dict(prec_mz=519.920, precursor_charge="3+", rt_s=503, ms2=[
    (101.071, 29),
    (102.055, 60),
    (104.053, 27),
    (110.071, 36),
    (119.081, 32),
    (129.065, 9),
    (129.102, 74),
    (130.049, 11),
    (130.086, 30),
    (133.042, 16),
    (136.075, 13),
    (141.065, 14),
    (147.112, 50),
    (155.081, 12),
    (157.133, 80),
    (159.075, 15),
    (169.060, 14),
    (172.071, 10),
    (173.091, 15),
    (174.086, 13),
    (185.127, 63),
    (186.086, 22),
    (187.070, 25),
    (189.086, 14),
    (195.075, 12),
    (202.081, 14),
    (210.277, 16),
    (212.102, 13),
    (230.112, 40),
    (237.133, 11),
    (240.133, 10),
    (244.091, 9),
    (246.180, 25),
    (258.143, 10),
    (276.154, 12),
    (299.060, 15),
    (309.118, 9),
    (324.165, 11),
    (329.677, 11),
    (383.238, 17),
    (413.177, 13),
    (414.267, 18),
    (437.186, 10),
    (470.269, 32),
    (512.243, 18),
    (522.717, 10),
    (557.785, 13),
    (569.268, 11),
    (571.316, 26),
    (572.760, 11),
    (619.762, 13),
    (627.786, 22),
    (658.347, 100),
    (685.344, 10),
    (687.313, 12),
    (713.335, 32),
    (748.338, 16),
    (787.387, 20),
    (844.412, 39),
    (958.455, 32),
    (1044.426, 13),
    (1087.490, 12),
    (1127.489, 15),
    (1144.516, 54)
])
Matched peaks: 658.347 [y6] | 157.133 [a2] | 129.102 [y1-18] | 185.127 [b2] | 102.055 [immonium E] | 1144.516 [y11] | 147.112 [y1] | 230.112 [internal-TQ] | 844.412 [y8] | 110.071 [immonium H] | 958.455 [y9] | 470.269 [y4] | 130.086 [y1-17] | 101.071 [immonium Q] | 571.316 [y5] | 246.180 [y2] | 187.070 [internal-GE] | 186.086 [internal-QG] | 627.786 [y12-18^2] | 787.387 [y7] | 383.238 [y3] | 173.091 [internal-AT] | 1127.489 [y11-17] | 159.075 [internal-GE-28] | 169.060 [internal-GE-18] | 189.086 [internal-ST] | 413.177 [internal-STSH] | 212.102 [internal-TQ-18] | 687.313 [y13^2] | 155.081 [internal-AT-18] | 1087.490 [y10] | 329.677 [y6^2] | 237.133 [internal-HV] | 324.165 [internal-SHV] | 572.760 [y11^2] | 172.071 [internal-NG] | 244.091 [internal-EN]
Peptide call: IATQGENGESTSHVK [0.99]
Chemical formula: C63H104N20O26 | Calculated mass: 1556.7431 Da | Bond coverage: 12 of 14 | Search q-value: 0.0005 | Neutral mass: 1556.738 Da | Order taken from the database: I1-A2, T3-Q4

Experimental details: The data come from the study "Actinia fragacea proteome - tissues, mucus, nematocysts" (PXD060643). organism=Actinia fragacea. Sample conditions: extract: SDT buffer protein extract, trypsin digest. Digestion was done with trypsin. The mass spectrometer used was Q Exactive HF, with HCD as the fragmentation method.